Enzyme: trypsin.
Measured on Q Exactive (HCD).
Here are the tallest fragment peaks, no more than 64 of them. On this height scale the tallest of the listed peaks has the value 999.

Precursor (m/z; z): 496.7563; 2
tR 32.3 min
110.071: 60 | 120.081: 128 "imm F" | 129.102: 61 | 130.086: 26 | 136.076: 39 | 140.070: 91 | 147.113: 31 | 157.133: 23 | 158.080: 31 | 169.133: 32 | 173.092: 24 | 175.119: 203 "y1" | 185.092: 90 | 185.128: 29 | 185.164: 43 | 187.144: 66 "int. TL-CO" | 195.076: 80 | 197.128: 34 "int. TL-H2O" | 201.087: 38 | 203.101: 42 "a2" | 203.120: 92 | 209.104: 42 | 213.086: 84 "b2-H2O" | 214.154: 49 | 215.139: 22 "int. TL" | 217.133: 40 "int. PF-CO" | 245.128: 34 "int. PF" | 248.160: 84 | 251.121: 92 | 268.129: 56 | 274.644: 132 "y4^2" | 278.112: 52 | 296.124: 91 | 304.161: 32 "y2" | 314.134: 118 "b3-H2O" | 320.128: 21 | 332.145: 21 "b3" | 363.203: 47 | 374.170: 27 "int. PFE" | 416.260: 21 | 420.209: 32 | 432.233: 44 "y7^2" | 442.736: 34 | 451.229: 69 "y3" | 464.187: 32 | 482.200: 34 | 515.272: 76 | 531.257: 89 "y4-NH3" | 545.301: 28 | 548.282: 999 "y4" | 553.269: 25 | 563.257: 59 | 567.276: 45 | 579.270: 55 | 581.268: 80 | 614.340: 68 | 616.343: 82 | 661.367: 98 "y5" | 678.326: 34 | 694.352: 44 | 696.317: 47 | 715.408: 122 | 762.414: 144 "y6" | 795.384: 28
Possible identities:
- ETTLPFER (very high)
Theoretical neutral mass: 991.4975 Da
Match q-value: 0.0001
Neutral mass: 991.498 Da